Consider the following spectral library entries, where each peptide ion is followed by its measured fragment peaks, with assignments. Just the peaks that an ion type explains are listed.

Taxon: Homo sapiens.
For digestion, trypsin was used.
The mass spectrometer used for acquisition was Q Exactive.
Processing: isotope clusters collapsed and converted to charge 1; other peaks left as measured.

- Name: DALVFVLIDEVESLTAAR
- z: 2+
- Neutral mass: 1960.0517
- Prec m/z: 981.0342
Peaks
175.12: 49 y1; 187.07: 62 b2; 246.16: 45 y2; 300.15: 382 b3; 317.19: 68 y3; 399.22: 222 b4; 418.24: 105 y4; 546.29: 239 b5
618.35: 131 y6; 645.36: 212 b6; 747.40: 178 y7; 846.45: 187 y8; 975.51: 79 y9; 1090.53: 459 y10; 1203.61: 577 y11; 1316.69: 999 y12
1415.76: 321 y13; 1562.83: 290 y14; 1563.82: 328 y14 M+1
Confidence in the match: high